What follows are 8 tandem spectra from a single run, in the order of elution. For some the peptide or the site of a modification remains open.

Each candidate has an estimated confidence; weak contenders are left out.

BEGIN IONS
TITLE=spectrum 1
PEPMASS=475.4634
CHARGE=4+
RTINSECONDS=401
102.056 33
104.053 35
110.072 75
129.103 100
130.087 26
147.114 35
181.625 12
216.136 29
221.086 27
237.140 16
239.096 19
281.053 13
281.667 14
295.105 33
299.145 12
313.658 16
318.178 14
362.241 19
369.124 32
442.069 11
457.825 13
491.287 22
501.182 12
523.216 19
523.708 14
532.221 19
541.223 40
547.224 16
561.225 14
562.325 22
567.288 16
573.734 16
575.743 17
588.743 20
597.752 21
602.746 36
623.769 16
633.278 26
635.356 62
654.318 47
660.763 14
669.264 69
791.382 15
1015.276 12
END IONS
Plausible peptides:
1. MGHSGAIVEGSGTDAESKK, carrying a calcium ion in place of two protons (+37.947 Da) at an undetermined site: 0.40
Fragment ions: 147.114 [y1 +K], 362.241 [y3 +SK], 181.625 [y3(2+)], 491.287 [y4 +E], 562.325 [y5 +A], 281.667 [y5(2+)], 573.734 [y11(2+)], 541.223 [b6], 561.225 [b12(2+)], 669.264 [b14(2+) +TD], 129.103 [y1-18], 130.087 [y1-17], 237.140 [y4-18(2+)], 523.216 [b6-18], 523.708 [b11-18(2+)], 602.746 [b13-18(2+)], 216.136 [int SK], 102.056 [E immonium], 104.053 [M immonium], 110.072 [H immonium]

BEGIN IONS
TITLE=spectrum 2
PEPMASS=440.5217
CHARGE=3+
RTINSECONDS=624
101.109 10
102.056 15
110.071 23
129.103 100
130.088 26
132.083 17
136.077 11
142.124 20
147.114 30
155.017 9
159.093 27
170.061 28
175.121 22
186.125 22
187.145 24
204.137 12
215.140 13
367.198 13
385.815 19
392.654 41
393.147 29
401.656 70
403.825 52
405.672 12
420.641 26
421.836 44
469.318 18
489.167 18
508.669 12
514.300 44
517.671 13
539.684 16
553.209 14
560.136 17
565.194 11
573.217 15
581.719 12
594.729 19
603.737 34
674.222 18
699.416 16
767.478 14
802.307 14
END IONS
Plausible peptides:
1. ITSTDPNADYGK plus a calcium ion in place of two protons (+37.947 Da), site not determined: 0.90
Protein match: Citrate synthase, mitochondrial (CIT1, P00890); Location: 238-249
Fragment ions: 147.114 [y1 +K], 204.137 [y2 +G], 367.198 [y3 +Y], 802.307 [y7], 401.656 [y7(2+)], 553.209 [y10(2+) +STD], 603.737 [y11(2+) +T], 215.140 [b2 +IT], 129.103 [y1-18], 130.088 [y1-17], 186.125 [y2-18], 392.654 [y7-18(2+)], 393.147 [y7-17(2+)], 594.729 [y11-18(2+)], 187.145 [a2], 101.109 [K immonium], 136.077 [Y immonium]

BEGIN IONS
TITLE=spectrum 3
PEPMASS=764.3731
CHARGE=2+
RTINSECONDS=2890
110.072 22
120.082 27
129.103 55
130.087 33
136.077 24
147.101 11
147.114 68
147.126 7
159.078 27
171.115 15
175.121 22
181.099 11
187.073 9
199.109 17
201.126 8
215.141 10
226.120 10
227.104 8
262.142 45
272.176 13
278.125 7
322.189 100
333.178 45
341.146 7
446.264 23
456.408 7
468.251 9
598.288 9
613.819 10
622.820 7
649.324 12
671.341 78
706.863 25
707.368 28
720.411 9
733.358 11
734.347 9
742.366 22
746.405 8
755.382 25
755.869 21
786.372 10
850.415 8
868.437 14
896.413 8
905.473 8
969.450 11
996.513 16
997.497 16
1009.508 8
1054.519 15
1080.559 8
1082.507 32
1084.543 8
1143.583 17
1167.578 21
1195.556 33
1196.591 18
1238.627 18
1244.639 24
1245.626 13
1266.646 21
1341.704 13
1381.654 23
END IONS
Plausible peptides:
1. DAPTFQESALIADK with a sodium ion in place of a proton (+21.982 Da) (unlocalised): 0.90
Protein match: ATP synthase subunit gamma, mitochondrial (ATP3, P38077); Location: 169-182
Fragment ions: 147.114 [y1 +K], 262.142 [y2 +D], 333.178 [y3 +A], 446.264 [y4 +I], 868.437 [y8], 996.513 [y9 +Q], 1143.583 [y10 +F], 1244.639 [y11 +T], 622.820 [y11(2+)], 1341.704 [y12 +P], 671.341 [y12(2+)], 706.863 [y13(2+) +A], 187.073 [b2 +DA], 1082.507 [b10], 1195.556 [b11 +I], 1381.654 [b13 +AD], 129.103 [y1-18], 130.087 [y1-17], 613.819 [y11-18(2+)], 159.078 [a2], 1167.578 [a11], 755.382 [p-18(2+)], 755.869 [p-17(2+)], 120.082 [F immonium], 707.368 [y13(2+) isotope]

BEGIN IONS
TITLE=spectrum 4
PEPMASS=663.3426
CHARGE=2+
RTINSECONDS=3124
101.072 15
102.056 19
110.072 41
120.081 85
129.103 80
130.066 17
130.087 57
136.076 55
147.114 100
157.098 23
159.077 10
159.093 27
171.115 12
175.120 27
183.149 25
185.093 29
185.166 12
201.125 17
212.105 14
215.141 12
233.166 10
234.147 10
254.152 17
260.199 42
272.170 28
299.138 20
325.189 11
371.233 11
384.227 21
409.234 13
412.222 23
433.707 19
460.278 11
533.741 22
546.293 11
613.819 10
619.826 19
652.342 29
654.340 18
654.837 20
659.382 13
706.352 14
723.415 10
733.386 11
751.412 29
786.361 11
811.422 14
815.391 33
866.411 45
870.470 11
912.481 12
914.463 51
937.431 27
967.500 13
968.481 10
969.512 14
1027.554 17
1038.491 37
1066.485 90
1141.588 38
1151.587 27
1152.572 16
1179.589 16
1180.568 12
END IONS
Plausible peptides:
1. SPNIVFADAELK plus a sodium ion in place of a proton (+21.982 Da), site not determined: 0.90
Protein match: Potassium-activated aldehyde dehydrogenase, mitochondrial (ALD4, P46367); Location: 295-306
Fragment ions: 147.114 [y1 +K], 260.199 [y2 +L], 460.278 [y4 +AE], 815.391 [y7 +FAD[+21.9819]], 914.463 [y8 +V], 1027.554 [y9 +I], 1141.588 [y10 +N], 619.826 [y11(2+) +P], 185.093 [b2 +SP], 299.138 [b3 +N], 412.222 [b4 +I], 866.411 [b8], 937.431 [b9 +A], 1066.485 [b10 +E], 1179.589 [b11 +L], 129.103 [y1-18], 130.087 [y1-17], 371.233 [y3-18], 157.098 [a2], 384.227 [a4], 1038.491 [a10], 654.340 [p-18(2+)], 654.837 [p-17(2+)], 212.105 [int PN], 325.189 [int PNI], 102.056 [E immonium], 120.081 [F immonium]

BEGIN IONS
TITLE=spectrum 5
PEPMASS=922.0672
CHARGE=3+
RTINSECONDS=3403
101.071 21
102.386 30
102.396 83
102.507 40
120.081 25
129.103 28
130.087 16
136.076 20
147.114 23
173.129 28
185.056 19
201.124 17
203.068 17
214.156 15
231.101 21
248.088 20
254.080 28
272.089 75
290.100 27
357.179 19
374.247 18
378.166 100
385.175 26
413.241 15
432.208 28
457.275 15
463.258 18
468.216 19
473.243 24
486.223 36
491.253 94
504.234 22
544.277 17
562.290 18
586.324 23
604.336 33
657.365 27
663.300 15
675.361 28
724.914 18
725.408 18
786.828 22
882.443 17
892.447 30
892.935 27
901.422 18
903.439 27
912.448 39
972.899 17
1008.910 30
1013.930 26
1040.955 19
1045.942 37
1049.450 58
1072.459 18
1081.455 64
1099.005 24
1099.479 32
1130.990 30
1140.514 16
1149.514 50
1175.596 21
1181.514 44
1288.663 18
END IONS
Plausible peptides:
1. DSSITVAGSSGLSENEIEQM[+15.9949]VNDAEK, carrying a calcium ion in place of two protons (+37.947 Da) at an undetermined site: 0.40
Fragment ions: 147.114 [y1 +K], 1045.942 [y19(2+)], 1081.455 [y20(2+) +A], 1130.990 [y21(2+) +V], 1181.514 [y22(2+) +T], 203.068 [b2 +DS], 290.100 [b3 +S], 504.234 [b5 +IT], 129.103 [y1-18], 130.087 [y1-17], 1008.910 [y18-17(2+)], 1049.450 [y20-64(2+)], 1072.459 [y20-18(2+)], 1149.514 [y22-64(2+)], 185.056 [b2-18], 272.089 [b3-18], 385.175 [b4-18], 486.223 [b5-18], 357.179 [int NEI], 101.071 [Q immonium]

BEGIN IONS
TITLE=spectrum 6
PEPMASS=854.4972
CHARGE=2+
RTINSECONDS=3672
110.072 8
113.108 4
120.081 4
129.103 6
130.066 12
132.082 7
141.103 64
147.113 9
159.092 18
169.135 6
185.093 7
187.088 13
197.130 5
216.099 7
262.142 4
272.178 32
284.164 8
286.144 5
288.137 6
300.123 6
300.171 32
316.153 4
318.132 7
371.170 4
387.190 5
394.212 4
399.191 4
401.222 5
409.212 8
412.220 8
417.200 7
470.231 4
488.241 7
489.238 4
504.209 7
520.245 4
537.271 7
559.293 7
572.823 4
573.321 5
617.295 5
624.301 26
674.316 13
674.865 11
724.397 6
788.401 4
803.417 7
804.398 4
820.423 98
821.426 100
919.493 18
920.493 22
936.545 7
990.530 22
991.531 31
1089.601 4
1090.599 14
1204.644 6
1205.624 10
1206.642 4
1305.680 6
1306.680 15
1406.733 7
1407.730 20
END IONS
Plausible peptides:
1. ERMPLPLVHAFGVLK with an M+1 precursor: 0.30
Fragment ions: 147.113 [y1 +K], 417.200 [b3 +ERM], 936.545 [b8], 572.823 [b10(2+) +HA], 674.865 [b12(2+) +FG], 724.397 [b13(2+) +V], 129.103 [y1-18], 820.423 [b7-17], 919.493 [b8-17], 110.072 [H immonium], 120.081 [F immonium], 573.321 [b10(2+) isotope], 821.426 [b7-17 isotope], 920.493 [b8-17 isotope]

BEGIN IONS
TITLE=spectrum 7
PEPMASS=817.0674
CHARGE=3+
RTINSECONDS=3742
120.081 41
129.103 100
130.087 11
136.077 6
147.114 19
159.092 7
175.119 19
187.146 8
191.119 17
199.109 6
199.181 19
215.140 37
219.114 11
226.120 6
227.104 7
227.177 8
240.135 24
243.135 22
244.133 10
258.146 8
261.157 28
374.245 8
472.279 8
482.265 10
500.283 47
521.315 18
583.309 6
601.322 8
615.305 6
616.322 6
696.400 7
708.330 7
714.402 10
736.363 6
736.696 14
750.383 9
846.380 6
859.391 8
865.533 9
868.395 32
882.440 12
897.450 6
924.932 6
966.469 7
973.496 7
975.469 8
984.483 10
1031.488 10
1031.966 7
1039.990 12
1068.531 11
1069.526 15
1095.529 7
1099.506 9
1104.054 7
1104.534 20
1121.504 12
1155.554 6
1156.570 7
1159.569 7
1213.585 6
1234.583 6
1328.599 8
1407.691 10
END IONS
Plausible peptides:
1. IEKETLPESTSLDSFNDFLNK + a sodium ion in place of a proton (+21.982 Da) (site open): 0.90
Protein match: Mitochondrial acidic protein MAM33 (MAM33, P40513); Location: 63-83
Fragment ions: 147.114 [y1 +K], 261.157 [y2 +N], 374.245 [y3 +L], 521.315 [y4 +F], 750.383 [y6 +ND], 897.450 [y7 +F], 984.483 [y8 +S], 1121.504 [y9 +D[+21.9819]], 1234.583 [y10 +L], 868.395 [y15(2+)], 924.932 [y16(2+) +L], 975.469 [y17(2+) +T], 1039.990 [y18(2+) +E], 1104.054 [y19(2+) +K], 736.363 [y19(3+)], 243.135 [b2 +IE], 500.283 [b4 +KE], 601.322 [b5 +T], 714.402 [b6 +L], 129.103 [y1-18], 130.087 [y1-17], 244.133 [y2-17], 966.469 [y8-18], 859.391 [y15-18(2+)], 1031.488 [y18-17(2+)], 1095.529 [y19-17(2+)], 1159.569 [y20-18(2+)], 482.265 [b4-18], 583.309 [b5-18], 696.400 [b6-18], 215.140 [a2], 472.279 [a4], 199.109 [int PE-28], 227.104 [int PE], 240.135 [int EK-18], 258.146 [int EK], 615.305 [int PESTSL], 120.081 [F immonium], 736.696 [y19(3+) isotope]

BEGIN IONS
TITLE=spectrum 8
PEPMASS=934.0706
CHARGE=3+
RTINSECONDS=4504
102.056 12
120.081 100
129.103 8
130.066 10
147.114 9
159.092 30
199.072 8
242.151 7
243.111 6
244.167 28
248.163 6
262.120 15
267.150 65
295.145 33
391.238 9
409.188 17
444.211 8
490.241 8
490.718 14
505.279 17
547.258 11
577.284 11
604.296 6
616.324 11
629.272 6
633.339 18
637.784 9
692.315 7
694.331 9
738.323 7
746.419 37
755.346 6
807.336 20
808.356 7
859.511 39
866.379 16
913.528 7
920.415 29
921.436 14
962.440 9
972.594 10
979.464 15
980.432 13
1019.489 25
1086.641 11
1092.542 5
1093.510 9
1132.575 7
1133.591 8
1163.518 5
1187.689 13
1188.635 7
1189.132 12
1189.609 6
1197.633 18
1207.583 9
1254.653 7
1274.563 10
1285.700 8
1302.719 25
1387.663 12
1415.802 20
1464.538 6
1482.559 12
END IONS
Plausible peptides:
1. ESEEGESEPIEEDWLVLDDAEETK with a sodium ion in place of a proton (+21.982 Da); the site is not settled: 0.40
Fragment ions: 147.114 [y1 +K], 248.163 [y2 +T], 577.284 [y5 +AEE], 692.315 [y6 +D], 807.336 [y7 +D], 920.415 [y8 +L], 1019.489 [y9 +V], 1132.575 [y10 +L], 962.440 [y16(2+)], 1163.518 [y20(2+)], 1482.559 [b13], 129.103 [y1-18], 199.072 [b2-18], 1464.538 [b13-18], 102.056 [a1], 159.092 [W immonium]

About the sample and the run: The sample was prepared from Saccharomyces cerevisiae. The study screens AMPylated (and phosphorylated) proteins in yeast mitochondria from wild-type cells and cells lacking the SelO-family AMPylase Fmp40. Percoll-purified mitochondria from both strains were analysed label-free, alongside Trx3-myc pull-downs from both backgrounds. A role for Atp16 serine 29 modification in ATP synthase coupling was then tested with point mutants. The enzyme used for digestion was trypsin. Fragmentation used: HCD.